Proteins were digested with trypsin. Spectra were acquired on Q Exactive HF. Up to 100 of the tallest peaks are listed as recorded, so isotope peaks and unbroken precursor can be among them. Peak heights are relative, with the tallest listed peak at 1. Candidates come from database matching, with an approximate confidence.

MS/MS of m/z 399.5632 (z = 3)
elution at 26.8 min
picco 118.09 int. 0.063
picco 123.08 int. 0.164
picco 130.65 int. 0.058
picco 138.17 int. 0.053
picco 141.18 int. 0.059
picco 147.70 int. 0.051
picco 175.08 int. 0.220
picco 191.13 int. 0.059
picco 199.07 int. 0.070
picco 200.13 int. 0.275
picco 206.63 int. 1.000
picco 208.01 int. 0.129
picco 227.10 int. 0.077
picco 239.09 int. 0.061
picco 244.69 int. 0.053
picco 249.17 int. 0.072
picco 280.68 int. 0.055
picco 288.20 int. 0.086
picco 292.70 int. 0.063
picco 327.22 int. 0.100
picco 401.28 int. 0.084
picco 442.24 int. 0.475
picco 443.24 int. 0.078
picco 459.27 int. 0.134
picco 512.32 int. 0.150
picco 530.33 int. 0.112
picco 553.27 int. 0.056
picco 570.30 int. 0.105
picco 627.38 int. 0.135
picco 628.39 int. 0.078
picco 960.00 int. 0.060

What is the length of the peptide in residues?
Peptide length = 10 residues.

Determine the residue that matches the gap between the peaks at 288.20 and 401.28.
The interval measures 113.08 and matches leucine or isoleucine (L/I), residue mass 113.08.

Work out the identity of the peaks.
- y2 +LR, 288.20
- y3 +L, 401.28
- y4 +E, 530.33
- y5 +P, 627.38
- b3 +RGL, 327.22
- b4 +D, 442.24
- b5 +Q, 570.30
- y4-H2O, 512.32
- b5-NH3, 553.27
- b4 isotope, 443.24

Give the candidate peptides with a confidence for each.
- RGLDQPELLR, probability 99%

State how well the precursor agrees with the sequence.
m/z (calc) = 399.5630; error = +0.4 ppm.

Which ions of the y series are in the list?
y2, y3, y4 and y5.